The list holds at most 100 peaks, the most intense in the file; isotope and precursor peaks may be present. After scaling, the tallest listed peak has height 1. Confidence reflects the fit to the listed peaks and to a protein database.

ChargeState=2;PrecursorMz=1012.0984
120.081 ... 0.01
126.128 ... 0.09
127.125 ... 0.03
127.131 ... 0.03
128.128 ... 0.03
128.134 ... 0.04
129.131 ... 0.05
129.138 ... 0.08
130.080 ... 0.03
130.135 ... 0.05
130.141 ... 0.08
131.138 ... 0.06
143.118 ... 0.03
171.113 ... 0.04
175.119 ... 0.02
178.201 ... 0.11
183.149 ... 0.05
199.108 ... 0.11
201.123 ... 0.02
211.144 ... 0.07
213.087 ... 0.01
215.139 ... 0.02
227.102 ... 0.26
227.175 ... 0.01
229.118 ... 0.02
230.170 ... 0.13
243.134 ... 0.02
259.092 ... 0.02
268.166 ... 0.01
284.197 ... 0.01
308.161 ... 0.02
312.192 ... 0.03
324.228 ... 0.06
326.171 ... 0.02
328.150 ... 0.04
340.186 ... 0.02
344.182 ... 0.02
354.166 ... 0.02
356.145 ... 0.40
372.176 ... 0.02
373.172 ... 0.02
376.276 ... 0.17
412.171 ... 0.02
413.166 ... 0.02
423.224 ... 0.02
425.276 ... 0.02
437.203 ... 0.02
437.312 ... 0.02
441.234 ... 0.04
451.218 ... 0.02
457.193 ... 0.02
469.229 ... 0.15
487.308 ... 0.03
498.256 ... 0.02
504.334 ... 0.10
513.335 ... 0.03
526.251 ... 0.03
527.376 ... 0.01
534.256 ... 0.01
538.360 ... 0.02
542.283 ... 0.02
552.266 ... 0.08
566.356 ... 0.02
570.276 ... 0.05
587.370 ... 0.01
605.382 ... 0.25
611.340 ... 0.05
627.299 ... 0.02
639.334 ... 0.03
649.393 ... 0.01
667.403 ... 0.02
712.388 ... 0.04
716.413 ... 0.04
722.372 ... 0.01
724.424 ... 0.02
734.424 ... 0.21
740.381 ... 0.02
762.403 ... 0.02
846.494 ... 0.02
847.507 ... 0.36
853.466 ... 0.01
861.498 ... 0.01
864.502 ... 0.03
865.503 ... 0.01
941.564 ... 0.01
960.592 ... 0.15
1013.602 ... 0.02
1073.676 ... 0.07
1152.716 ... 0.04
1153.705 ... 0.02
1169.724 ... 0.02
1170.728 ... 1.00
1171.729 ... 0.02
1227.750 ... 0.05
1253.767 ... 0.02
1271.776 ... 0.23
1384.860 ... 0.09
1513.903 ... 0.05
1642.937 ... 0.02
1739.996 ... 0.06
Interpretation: GLLPEELTPLILETQK[TMT6plex] 99%
Mods: a TMT 6/10/11-plex tag on K16
Formula: C90[13C]4H160N19[15N]O28
Calculated monoisotopic mass: 2022.1815 Da
Precursor error: +0.3 ppm
Share of listed intensity explained: 84%
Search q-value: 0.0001
From protein: Electron transfer flavoprotein subunit alpha, mitochondrial (Etfa, Q99LC5)
Observed mass: 2022.182 Da
What each peak is: 376.276 is y(1), 504.334 is y(2), 605.382 is y(3), 734.424 is y(4), 847.507 is y(5), 960.592 is y(6), 1073.676 is y(7), 1170.728 is y(8), 1271.776 is y(9), 1384.860 is y(10), 1513.903 is y(11), 1642.937 is y(12), 1739.996 is y(13), 171.113 is b(2), 284.197 is b(3), 639.334 is b(6), 853.466 is b(8), 487.308 is y(2)-NH3, 587.370 is y(3)-H2O, 716.413 is y(4)-H2O, 1152.716 is y(8)-H2O, 1153.705 is y(8)-NH3, 1253.767 is y(9)-H2O, 861.498 is y(13)-H2O++, 143.118 is a(2), 611.340 is a(6), 183.149 is LP-CO internal, 199.108 is TP internal, 211.144 is LP internal, 215.139 is LT internal, 227.102 is PE internal, 227.175 is LL internal, 243.134 is EL internal, 259.092 is EE internal, 312.192 is LTP internal, 324.228 is LLP internal, 326.171 is ELT-H2O internal, 340.186 is LPE internal, 344.182 is ELT internal, 354.166 is EEL-H2O internal, 356.145 is PEE internal, 372.176 is EEL internal, 425.276 is LTPL internal, 437.312 is PLIL internal, 441.234 is ELTP internal, 469.229 is LPEE internal, 566.356 is PLILE internal, 570.276 is PEELT internal, 667.403 is PLILET internal, 230.170 is intact tag, 126.128 is reporter ion, 127.125 is reporter ion, 127.131 is reporter ion, 128.128 is reporter ion, 128.134 is reporter ion, 129.131 is reporter ion, 129.138 is reporter ion, 130.135 is reporter ion, 130.141 is reporter ion, 131.138 is reporter ion, 1171.729 is y(8) isotope

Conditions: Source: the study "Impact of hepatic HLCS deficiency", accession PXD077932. The origin of the sample is Mus musculus. Digestion of the proteins employed trypsin. Note that the data were acquired on Orbitrap Fusion Lumos with HCD fragmentation.